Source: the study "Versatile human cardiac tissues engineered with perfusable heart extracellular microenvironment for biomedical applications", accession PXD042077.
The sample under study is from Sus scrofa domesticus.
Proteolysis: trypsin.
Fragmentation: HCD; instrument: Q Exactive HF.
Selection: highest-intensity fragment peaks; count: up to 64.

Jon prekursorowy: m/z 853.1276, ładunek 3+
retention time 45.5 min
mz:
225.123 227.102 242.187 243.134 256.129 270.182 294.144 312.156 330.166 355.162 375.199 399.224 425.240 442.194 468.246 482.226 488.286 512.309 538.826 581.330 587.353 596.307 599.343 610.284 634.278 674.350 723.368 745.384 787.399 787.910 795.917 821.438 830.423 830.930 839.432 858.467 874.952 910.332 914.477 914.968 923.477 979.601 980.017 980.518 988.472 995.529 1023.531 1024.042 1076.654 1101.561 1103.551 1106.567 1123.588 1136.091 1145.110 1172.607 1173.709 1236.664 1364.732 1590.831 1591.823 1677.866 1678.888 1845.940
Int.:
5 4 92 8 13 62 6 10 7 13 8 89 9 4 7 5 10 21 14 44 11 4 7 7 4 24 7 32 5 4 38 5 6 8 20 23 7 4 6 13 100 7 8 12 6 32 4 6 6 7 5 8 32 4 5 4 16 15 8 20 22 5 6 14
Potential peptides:
  [Carbamidomethyl]-VLELSIPASPEQIQHLAGEIAER (70%)
Measured neutral mass: 2556.361 Da
Fragment assignments: y17++ 923.477, a2 242.187, b3 399.224, b2 270.182, b5-H2O 581.330, y14++ 795.917, y10 1123.588, y9 995.529, y7 745.384, y6 674.350, y8 858.467, y14 isotope 1591.823, b4 512.309, y15++ 839.432, y14 1590.831, y11 1236.664, y17 1845.940, int PAS 256.129, int PEQ 355.162, y17-NH3++ 914.968, y18++ isotope 980.518, y4 488.286, int ELS-H2O 312.156, y12 1364.732, y10-NH3 1106.567, int LE 243.134, y3 375.199, y15-H2O++ isotope 830.930, y18++ 980.017, b5 599.343, int PASPEQ 610.284, int ELS 330.166, int PEQI 468.246, y16++ 874.952, y19++ isotope 1024.042, y17-H2O++ 914.477, y15-H2O++ 830.423, y14-NH3++ 787.399, int PASPE 482.226, y15 1677.866, int LE-H2O 225.123, y21-NH3++ 1136.091, int SPEQ 442.194, int PEQIQ 596.307, y19++ 1023.531, int PE 227.102